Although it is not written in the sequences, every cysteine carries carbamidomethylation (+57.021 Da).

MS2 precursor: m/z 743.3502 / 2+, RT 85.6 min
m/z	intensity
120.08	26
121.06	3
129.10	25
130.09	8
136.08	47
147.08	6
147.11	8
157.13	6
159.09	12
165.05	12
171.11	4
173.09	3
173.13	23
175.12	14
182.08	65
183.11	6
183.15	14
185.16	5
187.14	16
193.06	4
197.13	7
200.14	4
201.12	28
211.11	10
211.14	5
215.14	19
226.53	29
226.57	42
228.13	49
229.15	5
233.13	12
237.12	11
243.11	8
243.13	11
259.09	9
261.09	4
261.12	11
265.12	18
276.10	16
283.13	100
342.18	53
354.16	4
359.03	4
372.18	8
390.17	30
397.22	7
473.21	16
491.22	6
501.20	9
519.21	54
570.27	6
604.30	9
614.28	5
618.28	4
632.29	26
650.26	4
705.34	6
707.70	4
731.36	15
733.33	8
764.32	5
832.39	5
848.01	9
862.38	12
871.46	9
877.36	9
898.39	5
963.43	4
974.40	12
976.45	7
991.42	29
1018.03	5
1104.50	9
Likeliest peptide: VQNMPYEEIVTY (prob. 0.99)
Modified residues: none; Formula: C67H100N14O22S; Monoisotopic mass: 1484.6857 Da; Error: +0.1 ppm; Bonds covered: 10 of 11; Source protein: Pyridoxal 5'-phosphate synthase subunit PdxS (pdxS, H9UEX8); Protein positions: 173-184; Precursor neutral mass: 1484.686 Da
Ions assigned:
182.08  y1+
283.13  y2+
228.13  b2+
342.18  b3+
473.21  b4+
570.27  b5+
733.33  b6+
862.38  b7+
991.42  b8+
1104.50  b9+
265.12  y2-H2O+
211.11  b2-NH3+
974.40  b8-NH3+
200.14  a2+
705.34  a6+
963.43  a8+
354.16  int(EEI-H2O)
372.18  int(EEI)
390.17  int(PYE)
519.21  int(PYEE)
632.29  int(PYEEI)
731.36  int(PYEEIV)
136.08  Y immonium

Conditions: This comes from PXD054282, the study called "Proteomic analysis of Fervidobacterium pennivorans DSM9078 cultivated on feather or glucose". In terms of species, the sample is from Fervidobacterium pennivorans DSM 9078. Conditions of this sample: strain: DSM 9078; genome: CP003260. The protein sample was treated with trypsin for digestion. Acquisition instrument: Orbitrap Exploris 480.